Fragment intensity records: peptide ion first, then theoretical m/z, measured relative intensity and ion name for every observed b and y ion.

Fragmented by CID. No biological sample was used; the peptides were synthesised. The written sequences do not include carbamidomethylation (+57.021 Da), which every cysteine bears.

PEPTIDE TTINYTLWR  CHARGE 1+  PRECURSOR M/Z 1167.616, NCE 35
361.20  42 <y2>
430.23  3 <b4>
474.28  100 <y3>
575.33  85 <y4>
593.29  35 <b5>
694.34  37 <b6>
738.39  51 <y5>
807.42  36 <b7>
852.44  38 <y6>
965.52  39 <y7>
993.50  34 <b8>
1066.57  40 <y8>

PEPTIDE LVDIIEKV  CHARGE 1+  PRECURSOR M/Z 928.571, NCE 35
328.19  57 <b3>
375.22  19 <y3>
441.27  90 <b4>
488.31  30 <y4>
554.35  70 <b5>
601.39  53 <y5>
683.40  100 <b6>
716.42  30 <y6>
811.49  76 <b7>
815.49  3 <y7>

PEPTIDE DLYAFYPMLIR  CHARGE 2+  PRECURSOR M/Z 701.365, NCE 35
229.12  5 <b2>
288.20  4 <y2>
392.18  28 <b3>
401.29  2 <y3>
463.22  37 <b4>
532.33  3 <y4>
587.31  39 <y9^2+>
610.29  58 <b5>
629.38  85 <y5>
773.35  53 <b6>
792.44  100 <y6>
870.40  2 <b7>
939.51  85 <y7>
1001.44  2 <b8>
1010.55  47 <y8>
1114.53  8 <b9>
1173.61  10 <y9>
1227.61  9 <b10>

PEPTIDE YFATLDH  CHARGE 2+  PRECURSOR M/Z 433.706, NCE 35
156.08  1 <y1>
271.10  2 <y2>
311.14  46 <b2>
352.17  1 <y6^2+>
382.18  8 <b3>
384.19  4 <y3>
483.22  2 <b4>
485.24  14 <y4>
556.27  100 <y5>
703.34  6 <y6>

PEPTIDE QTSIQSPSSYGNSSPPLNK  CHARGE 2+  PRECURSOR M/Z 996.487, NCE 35
374.24  2 <y3>
430.23  3 <b4>
471.29  9 <y4>
558.29  6 <b5>
568.35  92 <y5>
582.29  1 <y11^2+>
645.32  7 <b6>
655.38  18 <y6>
674.33  3 <y13^2+>
717.85  3 <y14^2+>
742.41  14 <y7>
781.88  7 <y15^2+>
829.41  4 <b8>
838.42  7 <y16^2+>
856.45  7 <y8>
881.93  8 <y17^2+>
913.47  41 <y9>
916.44  4 <b9>
932.46  5 <y18^2+>
1076.54  17 <y10>
1079.50  7 <b10>
1136.52  2 <b11>
1163.57  12 <y11>
1250.60  10 <y12>
1337.60  5 <b13>
1347.65  100 <y13>
1424.63  28 <b14>
1434.69  66 <y14>
1521.68  1 <b15>
1562.74  17 <y15>
1618.73  1 <b16>
1675.83  3 <y16>
1731.82  4 <b17>
1762.86  3 <y17>
1845.86  2 <b18>

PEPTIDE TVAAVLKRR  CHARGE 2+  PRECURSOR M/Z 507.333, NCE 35
175.12  93 <y1>
201.12  41 <b2>
272.16  36 <b3>
286.70  9 <y4^2+>
331.22  14 <y2>
336.24  14 <y5^2+>
342.23  2 <b7^2+>
343.20  32 <b4>
371.76  25 <y6^2+>
407.27  84 <y7^2+>
420.28  5 <b8^2+>
442.27  39 <b5>
456.81  16 <y8^2+>
459.32  32 <y3>
555.35  43 <b6>
572.40  34 <y4>
671.47  50 <y5>
683.45  2 <b7>
742.50  11 <y6>
813.54  23 <y7>
839.55  100 <b8>

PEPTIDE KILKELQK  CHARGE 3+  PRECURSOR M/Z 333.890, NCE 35
147.11  8 <y1>
379.74  31 <y6^2+>
388.26  15 <y3>
427.28  15 <b7^2+>
436.28  100 <y7^2+>